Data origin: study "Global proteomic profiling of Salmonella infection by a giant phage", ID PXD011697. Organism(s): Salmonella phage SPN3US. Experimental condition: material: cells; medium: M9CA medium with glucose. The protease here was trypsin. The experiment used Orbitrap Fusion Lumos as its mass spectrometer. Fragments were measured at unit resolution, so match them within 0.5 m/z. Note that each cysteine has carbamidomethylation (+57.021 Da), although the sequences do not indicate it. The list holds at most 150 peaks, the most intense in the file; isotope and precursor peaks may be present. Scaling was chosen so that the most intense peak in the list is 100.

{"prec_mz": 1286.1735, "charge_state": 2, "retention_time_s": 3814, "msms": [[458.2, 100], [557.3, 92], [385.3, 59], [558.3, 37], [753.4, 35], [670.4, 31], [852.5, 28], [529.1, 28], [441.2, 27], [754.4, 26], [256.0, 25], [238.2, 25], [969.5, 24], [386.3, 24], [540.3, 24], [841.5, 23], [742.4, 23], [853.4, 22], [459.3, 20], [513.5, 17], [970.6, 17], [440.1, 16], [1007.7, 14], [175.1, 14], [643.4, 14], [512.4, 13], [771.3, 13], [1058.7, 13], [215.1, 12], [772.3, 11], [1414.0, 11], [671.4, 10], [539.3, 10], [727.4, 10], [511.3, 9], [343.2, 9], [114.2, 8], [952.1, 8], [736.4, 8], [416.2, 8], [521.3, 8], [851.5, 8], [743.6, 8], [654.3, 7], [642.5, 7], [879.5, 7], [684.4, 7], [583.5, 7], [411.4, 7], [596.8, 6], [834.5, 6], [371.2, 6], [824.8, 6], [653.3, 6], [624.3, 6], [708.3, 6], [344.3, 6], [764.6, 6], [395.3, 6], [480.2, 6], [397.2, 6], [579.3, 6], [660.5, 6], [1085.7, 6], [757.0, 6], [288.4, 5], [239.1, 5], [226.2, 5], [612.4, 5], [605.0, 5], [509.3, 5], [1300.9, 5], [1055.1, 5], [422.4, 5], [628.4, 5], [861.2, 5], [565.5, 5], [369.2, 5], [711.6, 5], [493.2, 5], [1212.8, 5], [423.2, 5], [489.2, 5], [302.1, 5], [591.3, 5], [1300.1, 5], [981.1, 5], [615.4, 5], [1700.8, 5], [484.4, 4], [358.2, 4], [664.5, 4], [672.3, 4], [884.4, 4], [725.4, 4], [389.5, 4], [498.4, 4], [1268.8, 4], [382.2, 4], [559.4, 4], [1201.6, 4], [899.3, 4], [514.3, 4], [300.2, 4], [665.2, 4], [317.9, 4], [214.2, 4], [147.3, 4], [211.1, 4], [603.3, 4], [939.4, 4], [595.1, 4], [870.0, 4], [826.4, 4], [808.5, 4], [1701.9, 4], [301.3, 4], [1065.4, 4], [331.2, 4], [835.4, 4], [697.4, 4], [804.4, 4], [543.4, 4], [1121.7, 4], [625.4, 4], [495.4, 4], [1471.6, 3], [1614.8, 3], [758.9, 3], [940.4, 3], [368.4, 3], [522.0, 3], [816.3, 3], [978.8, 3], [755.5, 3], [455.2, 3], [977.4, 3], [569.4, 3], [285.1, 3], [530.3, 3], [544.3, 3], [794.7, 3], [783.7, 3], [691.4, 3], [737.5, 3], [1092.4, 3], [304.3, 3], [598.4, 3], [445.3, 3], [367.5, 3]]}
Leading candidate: [+43.0058]-VNSDVLTVSTVNSQDQVTQKPLR
Probability: 0.85
Competing matches: something unlisted - 0.15
PTMs: carbamylation on the N-terminus
Molecular formula: C107H183N33O40
Monoisotopic mass: 2570.3300 Da
Share of listed intensity explained: 22%
Bonds covered: 9 of 22
Precursor neutral mass: 2570.332 Da
Assignments:
mz,ion
385.3,y3
441.2,b4-H2O
969.5,y8
540.3,b5-H2O
841.5,y7
742.4,y6
513.5,y4
970.6,y8 M+1
1007.7,y18++
175.1,y1
643.4,a6
671.4,b6
743.6,y6 M+1
654.3,b6-NH3
653.3,b6-H2O
1212.8,y10
672.3,b6 M+1
725.4,y6-NH3
514.3,y4 M+1
495.4,y4-H2O